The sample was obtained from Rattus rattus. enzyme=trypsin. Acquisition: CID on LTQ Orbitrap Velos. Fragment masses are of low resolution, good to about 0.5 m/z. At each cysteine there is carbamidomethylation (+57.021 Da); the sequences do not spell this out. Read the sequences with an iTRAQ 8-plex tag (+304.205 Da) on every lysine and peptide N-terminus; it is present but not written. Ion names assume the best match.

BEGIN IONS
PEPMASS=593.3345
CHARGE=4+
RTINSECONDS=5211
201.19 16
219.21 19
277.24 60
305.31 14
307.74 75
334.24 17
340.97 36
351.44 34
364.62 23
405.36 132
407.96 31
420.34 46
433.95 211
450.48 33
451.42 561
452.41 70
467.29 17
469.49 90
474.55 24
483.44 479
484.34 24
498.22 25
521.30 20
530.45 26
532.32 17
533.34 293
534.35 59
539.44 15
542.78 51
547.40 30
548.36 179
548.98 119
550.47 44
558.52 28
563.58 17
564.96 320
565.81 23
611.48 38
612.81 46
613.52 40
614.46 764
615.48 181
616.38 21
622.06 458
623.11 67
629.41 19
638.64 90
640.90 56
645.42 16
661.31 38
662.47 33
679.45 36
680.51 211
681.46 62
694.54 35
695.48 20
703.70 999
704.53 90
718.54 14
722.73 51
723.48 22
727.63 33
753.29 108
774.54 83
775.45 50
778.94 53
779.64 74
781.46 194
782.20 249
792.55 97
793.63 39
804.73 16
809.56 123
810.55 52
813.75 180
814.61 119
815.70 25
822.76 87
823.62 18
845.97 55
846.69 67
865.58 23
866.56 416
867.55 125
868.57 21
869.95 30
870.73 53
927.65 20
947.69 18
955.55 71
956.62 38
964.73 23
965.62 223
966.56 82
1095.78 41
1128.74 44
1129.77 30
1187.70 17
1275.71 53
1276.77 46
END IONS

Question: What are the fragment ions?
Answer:
451.42 y1 +K
614.46 y2 +Y
307.74 y2++
727.63 y3 +L
814.61 y4 +S
927.65 y5 +I
1095.78 y7 +PA
548.36 y7++
622.06 y8++ +F
703.70 y9++ +Y
753.29 y10++ +V
845.97 y12++ +EG
420.34 b1 +D
533.34 b2 +I
680.51 b3 +F
809.56 b4 +E
405.36 b4++
866.56 b5 +G
433.95 b5++
965.62 b6 +V
483.44 b6++
1128.74 b7 +Y
564.96 b7++
1275.71 b8 +F
638.64 b8++
822.76 b12++
792.55 b4-NH3
813.75 b12-H2O++
781.46 y11++ or a4
452.41 y1 13C
534.35 b2 13C
615.48 y2 13C
681.46 b3 13C
793.63 b4-NH3 13C
810.55 b4 13C
815.70 y4 13C
867.55 b5 13C
966.56 b6 13C
1129.77 b7 13C
1276.77 b8 13C

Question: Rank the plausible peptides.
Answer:
1) DIFEGVYFPAISLYK | 0.99

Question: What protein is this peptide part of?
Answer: ASH2 like histone lysine methyltransferase complex subunit (Ash2l, A0A0G2JT90, Rattus norvegicus), residues 557 to 571.